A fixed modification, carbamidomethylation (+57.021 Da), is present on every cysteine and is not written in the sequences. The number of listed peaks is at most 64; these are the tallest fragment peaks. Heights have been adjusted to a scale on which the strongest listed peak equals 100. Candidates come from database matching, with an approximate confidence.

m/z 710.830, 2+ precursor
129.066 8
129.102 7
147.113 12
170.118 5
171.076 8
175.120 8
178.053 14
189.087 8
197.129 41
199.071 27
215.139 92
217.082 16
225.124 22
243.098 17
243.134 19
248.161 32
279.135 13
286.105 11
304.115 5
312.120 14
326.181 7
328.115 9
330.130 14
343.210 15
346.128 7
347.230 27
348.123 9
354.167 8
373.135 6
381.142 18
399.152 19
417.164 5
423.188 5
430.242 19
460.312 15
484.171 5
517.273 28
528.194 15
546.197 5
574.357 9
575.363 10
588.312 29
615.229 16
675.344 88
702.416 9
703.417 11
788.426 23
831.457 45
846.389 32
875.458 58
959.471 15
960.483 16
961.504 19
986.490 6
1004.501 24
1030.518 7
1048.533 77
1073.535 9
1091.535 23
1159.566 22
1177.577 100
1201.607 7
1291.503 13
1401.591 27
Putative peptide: [+42.0106]-AESSESLSASSPAR (prob. 0.99)
PTMs: acetylation on the N-terminus
Chemical formula: C56H93N17O26
Calculated mass: 1419.6478 Da
From protein: DNA replication licensing factor MCM2 (Mcm2, P97310)
Organism: Mus musculus
Observed mass: 1419.645 Da
What each peak is: y1 (175.120), b2 (243.098), int(ESS-18) (286.105), int(ESS) (304.115), b3-18 (312.120), y3-17 (326.181), b3 (330.130), y3 (343.210), b4-18 (399.152), b4 (417.164), y4 (430.242), y5 (517.273), b5-18 (528.194), y6 (588.312), b6-18 (615.229), y7 (675.344), y8 (788.426), y9 (875.458), y10-18 (986.490), y10 (1004.501), y11-18 (1073.535), y11 (1091.535)

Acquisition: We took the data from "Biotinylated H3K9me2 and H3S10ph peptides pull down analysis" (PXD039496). The specimen is from Mus musculus. Sample conditions: strain: EGFP-SSC cell line; material: spermatogonial stem cell lysate; time: 48 h differentiation co-culture; extract: biotin-streptavidin peptide pull-down, on-bead digest. Protein cleavage by trypsin. Acquired on Orbitrap Fusion Lumos. Peaks come from MaxQuant's processed lists, in which most multiply charged fragments are given as 1+.